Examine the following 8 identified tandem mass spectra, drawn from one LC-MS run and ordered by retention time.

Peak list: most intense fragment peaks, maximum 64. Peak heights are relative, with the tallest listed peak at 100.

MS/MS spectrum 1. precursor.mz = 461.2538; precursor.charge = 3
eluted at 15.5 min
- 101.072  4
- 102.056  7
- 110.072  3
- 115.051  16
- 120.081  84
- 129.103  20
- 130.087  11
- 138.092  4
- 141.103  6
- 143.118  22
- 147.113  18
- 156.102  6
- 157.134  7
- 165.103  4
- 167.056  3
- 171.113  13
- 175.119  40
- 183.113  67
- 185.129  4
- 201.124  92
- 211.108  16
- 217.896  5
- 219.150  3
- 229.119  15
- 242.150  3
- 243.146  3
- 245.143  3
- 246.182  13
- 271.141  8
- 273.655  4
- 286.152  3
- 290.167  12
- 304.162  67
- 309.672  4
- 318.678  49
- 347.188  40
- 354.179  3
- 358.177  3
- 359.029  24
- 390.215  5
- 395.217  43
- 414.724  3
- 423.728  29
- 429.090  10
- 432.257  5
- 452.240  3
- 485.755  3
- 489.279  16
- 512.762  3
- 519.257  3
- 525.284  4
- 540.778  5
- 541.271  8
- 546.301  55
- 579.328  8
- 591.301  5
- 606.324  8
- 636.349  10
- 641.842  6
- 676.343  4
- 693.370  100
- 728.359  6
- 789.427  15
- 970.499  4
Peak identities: 143.12 a2 | 129.10 y1-H2O | 147.11 y1 | 246.18 y2 | 171.11 b2 | 130.09 y1-NH3 | 541.27 y8-NH3²⁺ | 606.32 y9²⁺ | 102.06 immonium E | 728.36 y6 | 641.84 y10²⁺ | 591.30 y5 | 540.78 y8-H2O²⁺ | 970.50 y7 | 101.07 immonium Q | 110.07 immonium H | 485.76 y7²⁺
First choice: VALQK[GG]HSEEVK, 90%

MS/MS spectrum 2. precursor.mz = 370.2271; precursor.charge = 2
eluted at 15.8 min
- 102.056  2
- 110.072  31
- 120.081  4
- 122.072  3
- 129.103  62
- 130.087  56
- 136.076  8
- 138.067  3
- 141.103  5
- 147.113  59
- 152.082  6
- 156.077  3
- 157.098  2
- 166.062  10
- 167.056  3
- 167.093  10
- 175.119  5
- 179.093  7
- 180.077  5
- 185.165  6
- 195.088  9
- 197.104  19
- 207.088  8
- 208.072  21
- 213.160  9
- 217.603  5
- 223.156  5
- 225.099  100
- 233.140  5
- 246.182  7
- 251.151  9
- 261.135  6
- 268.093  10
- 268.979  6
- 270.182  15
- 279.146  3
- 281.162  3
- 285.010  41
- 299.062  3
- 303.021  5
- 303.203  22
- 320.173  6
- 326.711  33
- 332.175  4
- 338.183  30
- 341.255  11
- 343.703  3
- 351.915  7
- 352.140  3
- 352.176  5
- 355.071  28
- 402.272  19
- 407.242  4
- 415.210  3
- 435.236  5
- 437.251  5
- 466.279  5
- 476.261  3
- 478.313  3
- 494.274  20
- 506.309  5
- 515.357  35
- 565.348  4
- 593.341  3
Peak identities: 225.10 b2 | 129.10 y1-H2O | 147.11 y1 | 130.09 y1-NH3 | 515.36 y5 | 326.71 y6²⁺ | 110.07 immonium H | 338.18 b3 | 303.20 y3 | 494.27 b5 | 197.10 a2 | 402.27 y4 | 270.18 internal LVG | 251.15 internal HL | 213.16 internal LV | 207.09 b2-H2O | 246.18 y2 | 185.17 internal LV-CO | 320.17 b3-H2O | 437.25 b4 | 223.16 internal HL-CO | 466.28 a5 | 565.35 a6 | 407.24 internal HLVG | 476.26 b5-H2O | 593.34 b6 | 157.10 internal VG
First choice: SHLVGVK, 90%

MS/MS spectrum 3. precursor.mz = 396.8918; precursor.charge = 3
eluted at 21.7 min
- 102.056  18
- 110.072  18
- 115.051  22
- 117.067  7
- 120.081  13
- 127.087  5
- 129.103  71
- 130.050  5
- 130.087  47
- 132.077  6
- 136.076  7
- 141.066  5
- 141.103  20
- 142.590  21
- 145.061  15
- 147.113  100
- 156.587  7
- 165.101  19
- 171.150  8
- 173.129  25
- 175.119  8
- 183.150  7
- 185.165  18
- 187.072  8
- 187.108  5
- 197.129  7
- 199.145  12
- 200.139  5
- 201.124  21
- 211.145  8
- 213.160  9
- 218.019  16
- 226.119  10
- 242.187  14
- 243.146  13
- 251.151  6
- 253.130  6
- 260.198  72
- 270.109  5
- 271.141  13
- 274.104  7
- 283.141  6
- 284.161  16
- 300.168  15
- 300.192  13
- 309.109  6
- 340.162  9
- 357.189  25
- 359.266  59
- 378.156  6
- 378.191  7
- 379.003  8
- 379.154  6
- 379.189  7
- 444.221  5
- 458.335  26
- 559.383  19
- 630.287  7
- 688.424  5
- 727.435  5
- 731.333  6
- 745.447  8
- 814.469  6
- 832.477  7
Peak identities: 147.11 y1 | 260.20 y2 | 129.10 y1-H2O | 359.27 y3 | 130.09 y1-NH3 | 458.34 y4 | 357.19 b2 | 173.13 internal TV-CO | 201.12 internal TV | 559.38 y5 | 185.17 internal VL-CO | 102.06 immonium E | 145.06 internal SG | 242.19 y2-H2O | 300.19 internal TVV | 199.15 internal VV | 340.16 b2-NH3 | 213.16 internal VL | 187.07 internal GE | 171.15 internal VV-CO | 745.45 y7 | 117.07 internal SG-CO | 630.29 b5 | 274.10 internal SGE | 832.48 y8 | 731.33 b6 | 814.47 y8-H2O | 727.44 y7-H2O | 688.42 y6 | 444.22 b3
First choice: NK[GG]SGETVVLK, 99%

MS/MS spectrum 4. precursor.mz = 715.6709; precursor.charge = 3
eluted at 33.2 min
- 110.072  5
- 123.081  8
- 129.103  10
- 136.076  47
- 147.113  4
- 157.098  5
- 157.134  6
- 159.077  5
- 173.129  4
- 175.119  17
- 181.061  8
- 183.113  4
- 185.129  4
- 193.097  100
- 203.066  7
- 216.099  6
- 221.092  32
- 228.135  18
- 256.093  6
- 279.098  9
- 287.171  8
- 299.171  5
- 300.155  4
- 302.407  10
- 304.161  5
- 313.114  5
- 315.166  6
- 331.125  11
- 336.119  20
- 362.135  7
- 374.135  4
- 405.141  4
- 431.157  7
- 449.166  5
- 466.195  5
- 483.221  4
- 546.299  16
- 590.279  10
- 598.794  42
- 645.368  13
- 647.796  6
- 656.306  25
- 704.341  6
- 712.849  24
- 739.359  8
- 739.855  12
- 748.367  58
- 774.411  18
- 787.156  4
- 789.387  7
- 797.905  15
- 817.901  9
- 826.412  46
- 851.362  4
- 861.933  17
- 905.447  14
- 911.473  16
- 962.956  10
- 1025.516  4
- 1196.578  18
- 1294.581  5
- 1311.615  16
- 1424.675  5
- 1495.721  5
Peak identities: 193.10 a2 | 748.37 y12²⁺ | 136.08 immonium Y | 826.41 y14²⁺ | 598.79 y9²⁺ | 221.09 b2 | 656.31 y10²⁺ | 712.85 y11²⁺ | 336.12 b3 | 1196.58 y9 | 774.41 y5 | 228.14 internal AGV | 175.12 y1 | 861.93 y15²⁺ | 546.30 y3 | 1311.62 y10 | 911.47 y6 | 797.91 y13²⁺ | 905.45 y16²⁺ | 645.37 y4 | 739.86 y12-NH3²⁺ | 331.13 internal DSAG | 129.10 internal GV-CO | 962.96 y17²⁺ | 590.28 y9-NH3²⁺ | 817.90 y14-NH3²⁺ | 279.10 internal YD | 739.36 y12-H2O²⁺ | 203.07 internal DS | 789.39 y13-NH3²⁺ | 315.17 internal SAGV | 216.10 internal SAG | 157.13 internal AI-CO | 704.34 y11-NH3²⁺ | 647.80 y10-NH3²⁺ | 304.16 y2 | 1294.58 y10-NH3 | 159.08 internal SA | 110.07 immonium H | 157.10 internal GV | 299.17 internal AGVA | 1495.72 y12 | 300.16 internal AID | 405.14 b4-H2O | 1025.52 y7 | 185.13 internal AI
First choice: GYDSAGVAIDGNNHEVK[GG]ER, 99%

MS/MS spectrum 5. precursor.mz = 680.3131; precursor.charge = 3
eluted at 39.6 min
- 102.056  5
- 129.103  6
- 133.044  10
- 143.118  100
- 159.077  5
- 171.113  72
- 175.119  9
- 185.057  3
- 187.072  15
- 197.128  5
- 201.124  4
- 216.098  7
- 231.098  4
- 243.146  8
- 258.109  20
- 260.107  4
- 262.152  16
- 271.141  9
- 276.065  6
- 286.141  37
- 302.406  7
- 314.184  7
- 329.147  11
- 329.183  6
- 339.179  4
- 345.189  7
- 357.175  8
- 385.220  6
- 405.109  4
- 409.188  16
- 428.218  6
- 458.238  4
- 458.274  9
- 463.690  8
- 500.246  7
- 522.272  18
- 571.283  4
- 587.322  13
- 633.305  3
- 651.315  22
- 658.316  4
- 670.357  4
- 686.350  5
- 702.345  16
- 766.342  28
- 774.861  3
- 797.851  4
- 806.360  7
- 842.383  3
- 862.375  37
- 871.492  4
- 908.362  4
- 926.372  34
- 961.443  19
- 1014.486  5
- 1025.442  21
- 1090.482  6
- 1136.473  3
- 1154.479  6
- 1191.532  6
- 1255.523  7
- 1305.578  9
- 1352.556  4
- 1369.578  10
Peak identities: 143.12 a2 | 171.11 b2 | 286.14 b3 | 862.38 y7-CH4SO | 926.37 y7 | 766.34 y6 | 651.32 y5 | 1025.44 y8 | 258.11 internal ADA | 961.44 y8-CH4SO | 522.27 y4 | 262.15 y2 | 702.35 y6-CH4SO | 409.19 y3 | 187.07 internal AD | 329.15 internal ADAA | 1369.58 y11 | 133.04 immonium C(cam) | 1305.58 y11-CH4SO | 458.27 y4-CH4SO | 175.12 y1 | 357.18 b4 | 463.69 y7²⁺ | 500.25 internal DAAK[GG] | 314.18 internal AK[GG] | 806.36 y12²⁺ | 1255.52 y10 | 216.10 internal NT | 345.19 y3-CH4SO | 1154.48 y9 | 1191.53 y10-CH4SO | 329.18 a4 | 1090.48 y9-CH4SO | 428.22 b5 | 385.22 internal AAK[GG] | 276.07 internal C[Carbamidomethyl]D | 159.08 internal AD-CO | 102.06 immonium E | 1014.49 b9 | 231.10 internal TE | 1352.56 y11-NH3 | 797.85 y12-NH3²⁺ | 405.11 internal C[Carbamidomethyl]DE | 458.24 internal K[GG]NT | 908.36 y7-H2O | 260.11 internal VC[Carbamidomethyl] | 670.36 b6 | 633.31 y5-H2O | 1136.47 y9-H2O
First choice: VADAAK[GG]NTEVC[Carbamidomethyl]DELM[Oxidation]SR, 99%

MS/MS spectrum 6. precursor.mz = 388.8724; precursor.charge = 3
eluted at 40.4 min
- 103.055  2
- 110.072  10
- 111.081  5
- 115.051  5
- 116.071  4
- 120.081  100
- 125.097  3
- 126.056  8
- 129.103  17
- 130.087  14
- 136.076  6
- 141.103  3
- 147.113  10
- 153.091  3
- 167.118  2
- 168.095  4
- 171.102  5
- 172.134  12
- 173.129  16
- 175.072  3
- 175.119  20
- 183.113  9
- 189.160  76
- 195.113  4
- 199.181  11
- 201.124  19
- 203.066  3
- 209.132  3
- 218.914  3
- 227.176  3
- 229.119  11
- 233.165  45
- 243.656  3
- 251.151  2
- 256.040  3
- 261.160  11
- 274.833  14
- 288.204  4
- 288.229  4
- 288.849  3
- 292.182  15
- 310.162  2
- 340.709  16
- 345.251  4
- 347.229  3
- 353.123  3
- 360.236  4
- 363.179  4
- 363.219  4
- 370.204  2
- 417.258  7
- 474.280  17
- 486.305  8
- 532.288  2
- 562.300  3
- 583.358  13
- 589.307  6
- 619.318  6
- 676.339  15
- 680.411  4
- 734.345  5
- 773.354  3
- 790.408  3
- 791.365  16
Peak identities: 120.08 immonium F | 233.17 a2 | 175.12 y1 | 474.28 y3 | 791.37 y6 | 676.34 y5 | 261.16 b2 | 417.26 y2 | 589.31 y4 | 209.13 y2²⁺ | 773.35 y6-H2O
First choice: FLLDSDGK[GG]R, 99%

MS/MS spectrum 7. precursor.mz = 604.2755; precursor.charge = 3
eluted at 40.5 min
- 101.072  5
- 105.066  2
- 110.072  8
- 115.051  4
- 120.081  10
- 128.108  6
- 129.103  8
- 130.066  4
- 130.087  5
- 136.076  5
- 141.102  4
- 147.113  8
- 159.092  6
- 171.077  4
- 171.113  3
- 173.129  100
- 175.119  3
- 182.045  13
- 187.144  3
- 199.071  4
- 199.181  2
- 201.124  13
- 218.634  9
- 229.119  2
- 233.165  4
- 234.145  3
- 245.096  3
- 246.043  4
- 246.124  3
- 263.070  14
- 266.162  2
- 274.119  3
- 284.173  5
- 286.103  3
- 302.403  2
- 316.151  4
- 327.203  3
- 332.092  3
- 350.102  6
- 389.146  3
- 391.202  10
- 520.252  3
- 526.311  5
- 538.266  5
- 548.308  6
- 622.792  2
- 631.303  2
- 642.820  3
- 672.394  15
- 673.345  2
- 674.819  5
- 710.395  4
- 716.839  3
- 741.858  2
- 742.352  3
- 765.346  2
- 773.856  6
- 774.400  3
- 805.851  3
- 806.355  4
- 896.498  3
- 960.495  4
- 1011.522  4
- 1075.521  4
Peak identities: 173.13 a2 | 263.07 internal DM[Oxidation] | 201.12 b2 | 147.11 y1 | 129.10 y1-H2O | 110.07 immonium H | 350.10 internal DM[Oxidation]S | 159.09 immonium W | 773.86 y12-CH4SO²⁺ | 674.82 y10²⁺ | 130.09 y1-NH3 | 284.17 y2 | 526.31 y3 | 538.27 y8²⁺ | 806.36 y12²⁺ isotope | 710.40 y5-CH4SO | 1075.52 y8 | 1011.52 y8-CH4SO | 316.15 b3 | 960.50 y7 | 332.09 internal DM[Oxidation]S-H2O | 774.40 y5 | 642.82 y10-CH4SO²⁺ | 274.12 internal SW | 246.12 internal SW-CO | 896.50 y7-CH4SO | 805.85 y12²⁺ | 389.15 internal SWD | 631.30 y9²⁺ | 673.35 y4 | 622.79 y9-NH3²⁺ | 229.12 internal ID | 266.16 y2-H2O
First choice: SIDM[Oxidation]SWDSVTM[Oxidation]K[GG]HK, 99%

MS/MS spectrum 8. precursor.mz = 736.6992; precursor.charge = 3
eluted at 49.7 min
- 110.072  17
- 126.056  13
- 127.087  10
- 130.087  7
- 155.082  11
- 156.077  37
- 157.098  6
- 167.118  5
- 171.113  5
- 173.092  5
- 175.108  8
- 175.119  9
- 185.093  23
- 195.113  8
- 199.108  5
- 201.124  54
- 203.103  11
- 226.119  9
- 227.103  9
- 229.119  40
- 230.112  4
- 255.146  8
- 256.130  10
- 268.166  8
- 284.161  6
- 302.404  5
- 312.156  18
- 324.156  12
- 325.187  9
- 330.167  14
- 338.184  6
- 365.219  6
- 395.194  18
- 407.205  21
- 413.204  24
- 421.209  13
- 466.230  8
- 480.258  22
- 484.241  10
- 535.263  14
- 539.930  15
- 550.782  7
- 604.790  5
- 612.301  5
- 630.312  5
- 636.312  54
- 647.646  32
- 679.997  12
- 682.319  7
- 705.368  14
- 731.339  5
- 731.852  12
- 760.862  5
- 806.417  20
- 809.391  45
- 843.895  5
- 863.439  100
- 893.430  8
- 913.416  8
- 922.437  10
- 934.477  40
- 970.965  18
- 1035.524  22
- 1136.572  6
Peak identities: 809.39 y15²⁺ | 156.08 y1 | 647.65 y18³⁺ | 413.20 y7-NH3²⁺ | 480.26 y4 | 970.97 y18²⁺ | 110.07 immonium H | 705.37 y6 | 421.21 internal PPPE | 324.16 internal PPE | 680.00 y19³⁺ | 922.44 y17²⁺ | 325.19 internal PQV | 268.17 b3 | 255.15 y2 | 365.22 b4 | 760.86 y14²⁺ | 171.11 b2
First choice: LGPPPEPPGGLC[Carbamidomethyl]HGHPQPQVH, 90%

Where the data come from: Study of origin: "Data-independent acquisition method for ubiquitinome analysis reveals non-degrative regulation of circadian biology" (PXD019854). Sample organism: Homo sapiens. Conditions of this sample: strain: U2OS; material: cells; treatment: MG132 (proteasome inhibitor); dose: 10 µM; time: 4 h; medium: DMEM with 10% fetal bovine serum; extract: diGly (K-ε-GG) antibody enrichment; fraction: pool P2. Protein cleavage by trypsin. MS instrument: Q Exactive | fragmentation: HCD.